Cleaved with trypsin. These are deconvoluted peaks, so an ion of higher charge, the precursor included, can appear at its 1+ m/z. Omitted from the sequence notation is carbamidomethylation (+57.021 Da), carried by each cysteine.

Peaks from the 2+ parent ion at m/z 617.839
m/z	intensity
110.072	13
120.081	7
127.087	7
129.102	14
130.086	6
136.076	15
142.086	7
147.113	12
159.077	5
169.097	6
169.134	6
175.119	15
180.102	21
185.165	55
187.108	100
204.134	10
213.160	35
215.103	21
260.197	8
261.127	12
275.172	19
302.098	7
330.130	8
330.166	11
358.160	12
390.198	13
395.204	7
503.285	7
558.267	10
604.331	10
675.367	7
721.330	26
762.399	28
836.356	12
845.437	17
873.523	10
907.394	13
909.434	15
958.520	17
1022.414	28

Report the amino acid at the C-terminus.
Lysine (K).

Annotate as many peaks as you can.
  129.10 y1-H2O+
  130.09 y1-NH3+
  147.11 y1+
  159.08 internal SA
  185.17 a2+
  187.11 y2-NH3+
  204.13 y2+
  213.16 b2+
  261.13 internal IM[Oxidation]
  275.17 y3+
  330.17 internal TLD
  390.20 y4+
  503.29 y5+
  604.33 y6+
  675.37 y7+
  762.40 y8+
  845.44 y9-CH4SO+
  909.43 y9+
  958.52 y10-CH4SO+

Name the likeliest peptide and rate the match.
LVIM[Oxidation]SATLDAGK (confidence 99%)

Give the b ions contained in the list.
b2.

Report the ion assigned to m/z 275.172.
m/z 275.172 is identified as y3+, representing the last 3 residues (AGK), charge 1+.

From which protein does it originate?
RNA helicase (LOC118278705, A0A9R0ESP0, Spodoptera frugiperda), residues 228 to 239 (not unique: other genes encoding it, 2).